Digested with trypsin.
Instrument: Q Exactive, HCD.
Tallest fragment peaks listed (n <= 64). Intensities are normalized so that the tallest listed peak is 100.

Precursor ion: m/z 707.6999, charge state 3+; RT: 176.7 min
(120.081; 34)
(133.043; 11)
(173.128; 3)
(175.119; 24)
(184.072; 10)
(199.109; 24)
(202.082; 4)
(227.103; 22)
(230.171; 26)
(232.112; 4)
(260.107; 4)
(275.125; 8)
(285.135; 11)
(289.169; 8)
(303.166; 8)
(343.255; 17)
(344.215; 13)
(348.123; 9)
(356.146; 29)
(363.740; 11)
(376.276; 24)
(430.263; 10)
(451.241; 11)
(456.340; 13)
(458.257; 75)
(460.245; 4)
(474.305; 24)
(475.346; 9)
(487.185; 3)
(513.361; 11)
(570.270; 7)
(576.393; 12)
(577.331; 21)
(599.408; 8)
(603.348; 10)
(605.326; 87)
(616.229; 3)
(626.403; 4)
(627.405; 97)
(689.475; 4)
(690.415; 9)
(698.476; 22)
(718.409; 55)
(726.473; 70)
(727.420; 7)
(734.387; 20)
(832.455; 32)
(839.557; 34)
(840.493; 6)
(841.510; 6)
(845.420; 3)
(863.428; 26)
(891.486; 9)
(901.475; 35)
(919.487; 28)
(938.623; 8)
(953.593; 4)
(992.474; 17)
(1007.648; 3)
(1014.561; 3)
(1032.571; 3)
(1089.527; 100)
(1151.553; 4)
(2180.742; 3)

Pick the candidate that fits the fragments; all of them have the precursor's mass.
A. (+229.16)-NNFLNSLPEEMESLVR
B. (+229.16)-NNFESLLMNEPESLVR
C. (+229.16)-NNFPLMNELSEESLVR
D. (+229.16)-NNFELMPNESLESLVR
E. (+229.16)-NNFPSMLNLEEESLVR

Select A ((+229.16)-NNFLNSLPEEMESLVR). The b and y ions that match come to 14 for A, 6 for B, 6 for C, 6 for D and 6 for E.

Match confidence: near certain, 99%
Labelled peaks:
- y_1, 175.119
- y_4, 474.305
- y_5, 603.348
- y_6, 734.387
- y_7, 863.428
- y_8, 992.474
- y_9, 1089.527
- b_1, 344.215
- b_2, 458.257
- b_3, 605.326
- b_4, 718.409
- b_5, 832.455
- b_6, 919.487
- b_7, 1032.571
- y_7-H2O, 845.420
- b_6-H2O, 901.475
- b_7-H2O, 1014.561
- a_2, 430.263
- a_3, 577.331
- a_4, 690.415
- a_6, 891.486
- internal NS-H2O, 184.072
- internal PE-CO, 199.109
- internal NS, 202.082
- internal PE, 227.103
- internal MES, 348.123
- internal PEE, 356.146
- internal PEEM, 487.185
- internal PEEME, 616.229
- immonium F, 120.081
- intact tag, 230.171